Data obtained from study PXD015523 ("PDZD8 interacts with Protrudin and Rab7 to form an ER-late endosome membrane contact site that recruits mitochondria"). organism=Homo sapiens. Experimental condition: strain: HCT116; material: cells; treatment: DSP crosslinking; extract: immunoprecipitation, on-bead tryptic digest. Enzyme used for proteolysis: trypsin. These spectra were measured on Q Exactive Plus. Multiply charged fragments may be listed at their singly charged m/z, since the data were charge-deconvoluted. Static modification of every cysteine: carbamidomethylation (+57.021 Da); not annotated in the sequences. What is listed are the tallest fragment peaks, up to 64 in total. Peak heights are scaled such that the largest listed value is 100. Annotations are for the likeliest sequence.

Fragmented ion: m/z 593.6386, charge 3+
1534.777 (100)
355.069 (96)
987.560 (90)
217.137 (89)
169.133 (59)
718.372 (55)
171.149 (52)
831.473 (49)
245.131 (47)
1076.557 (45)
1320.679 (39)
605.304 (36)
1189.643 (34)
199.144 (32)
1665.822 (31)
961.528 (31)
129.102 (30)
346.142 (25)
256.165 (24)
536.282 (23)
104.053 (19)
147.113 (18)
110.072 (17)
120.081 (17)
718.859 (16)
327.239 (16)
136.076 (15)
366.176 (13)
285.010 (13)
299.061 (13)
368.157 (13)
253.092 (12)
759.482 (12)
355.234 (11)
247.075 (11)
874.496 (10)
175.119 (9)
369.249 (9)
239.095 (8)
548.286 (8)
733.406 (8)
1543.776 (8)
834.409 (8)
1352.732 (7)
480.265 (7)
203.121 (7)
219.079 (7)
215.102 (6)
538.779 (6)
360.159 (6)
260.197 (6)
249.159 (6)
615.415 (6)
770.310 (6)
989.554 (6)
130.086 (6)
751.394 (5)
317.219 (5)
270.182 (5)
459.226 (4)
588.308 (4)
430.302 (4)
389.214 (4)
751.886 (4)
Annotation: 147.113 = y(1), 260.197 = y(2), 317.219 = y(3), 430.302 = y(4), 615.415 = y(6), 874.496 = y(9), 961.528 = y(10), 1076.557 = y(11), 538.779 = y(11)²⁺, 1189.643 = y(12), 1320.679 = y(13), 1534.777 = y(15), 1665.822 = y(16), 245.131 = b(2), 459.226 = b(4), 129.102 = y(1)-H2O, 130.086 = y(1)-NH3, 217.137 = a(2), 215.102 = int. VD, 219.079 = int. DM-CO, 247.075 = int. DM, 346.142 = int. MVD, 360.159 = int. DML, 104.053 = immonium M
Sequences that fit: {"IMVDMLDSDGSGKLGLK": "99%"}
Modified residues: none; Formula: C75H131N19O26S2; Calculated monoisotopic mass: 1777.8954 Da; Bond coverage: 12 of 16; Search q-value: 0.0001; Measured neutral mass: 1777.894 Da